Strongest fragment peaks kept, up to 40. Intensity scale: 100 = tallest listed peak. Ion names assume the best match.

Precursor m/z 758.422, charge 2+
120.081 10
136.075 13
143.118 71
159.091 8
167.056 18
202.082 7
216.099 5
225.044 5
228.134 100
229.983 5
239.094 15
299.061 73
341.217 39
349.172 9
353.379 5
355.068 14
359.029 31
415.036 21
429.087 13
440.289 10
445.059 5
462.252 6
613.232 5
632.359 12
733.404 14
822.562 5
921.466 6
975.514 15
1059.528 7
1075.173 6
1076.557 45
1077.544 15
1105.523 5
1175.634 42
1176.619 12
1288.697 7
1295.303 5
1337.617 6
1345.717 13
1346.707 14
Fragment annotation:
- 349.172: y3 +SDK
- 462.252: y4 +L
- 632.359: y6 +GI
- 733.404: y7 +T
- 975.514: y9 +NQ
- 1076.557: y10 +T
- 1175.634: y11 +V
- 1288.697: y12 +I
- 1345.717: y13 +G
- 228.134: b2 +[+57.0215]-IG
- 341.217: b3 +I
- 440.289: b4 +V
- 1059.528: y10-NH3
- 143.118: a1
- 216.099: int. TN
What it could be: {"[+57.0215]-IGIVTNQTGILSDK": "85%", "another sequence or form": "15%"}
Modifications: carbamidomethylation on the N-terminus; Chemical formula: C65H114N18O23; Cleavages seen: 9 of 13; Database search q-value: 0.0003; From protein: Uncharacterized conserved protein YbbC, DUF1343 family (SAMN05444388_102378, A0A1M5J472); Neutral mass: 1514.829 Da; Residues the ladder does not order: N6-Q7, G9-I10, S12-K14

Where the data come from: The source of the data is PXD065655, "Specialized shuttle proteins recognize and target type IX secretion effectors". The sample under study is from Flavobacterium johnsoniae. Sample conditions: strain: CJ1827 (streptomycin-resistant derivative of ATCC 17061); material: cell lysate; medium: Casitone Yeast Extract (CYE); extract: anti-GFP co-immunoprecipitation after DSSO cross-linking. The proteins had been digested by trypsin. Analysis was carried out on Q Exactive Plus. Fragments with a clear isotope pattern were recalculated as singly charged ions.